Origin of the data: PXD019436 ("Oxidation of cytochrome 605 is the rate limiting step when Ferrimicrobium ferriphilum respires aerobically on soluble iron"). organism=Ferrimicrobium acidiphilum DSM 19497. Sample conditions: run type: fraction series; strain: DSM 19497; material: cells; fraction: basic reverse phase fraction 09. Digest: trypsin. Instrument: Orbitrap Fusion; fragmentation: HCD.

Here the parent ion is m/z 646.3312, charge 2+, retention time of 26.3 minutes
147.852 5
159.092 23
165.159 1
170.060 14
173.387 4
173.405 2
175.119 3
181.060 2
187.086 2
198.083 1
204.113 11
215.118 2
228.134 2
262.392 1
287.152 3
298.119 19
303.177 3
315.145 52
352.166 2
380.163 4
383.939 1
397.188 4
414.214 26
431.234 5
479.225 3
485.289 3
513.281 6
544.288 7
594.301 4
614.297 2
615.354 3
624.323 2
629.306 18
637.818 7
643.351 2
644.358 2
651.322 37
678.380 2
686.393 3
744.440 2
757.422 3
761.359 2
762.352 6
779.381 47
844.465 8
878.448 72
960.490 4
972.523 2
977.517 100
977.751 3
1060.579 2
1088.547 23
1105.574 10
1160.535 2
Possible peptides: {"WQVVQGYQQR": "99%"}
Molecular formula: C58H86N18O16
Mass error: +0.7 ppm
Bonds covered: 9 of 9
Source protein: Depupylase (dop, A0A0D8FXJ8)
Protein positions: 368-377
Species: Ferrimicrobium acidiphilum
Neutral mass: 1290.648 Da
Fragment matches: y8 = 977.517; y7 = 878.448; b2 = 315.145; y6 = 779.381; y5 = 651.322; b3 = 414.214; Imm-W = 159.092; y9-NH3 = 1088.547; b2-NH3 = 298.119; y9 = 1105.574; precursor-NH3²⁺ = 637.818; y6-NH3 = 762.352; b4 = 513.281; y3 = 431.234; y8-NH3 = 960.490; b3-NH3 = 397.188; y4 = 594.301; a2 = 287.152; y2 = 303.177; y1 = 175.119; a4 = 485.289; internal QV = 228.134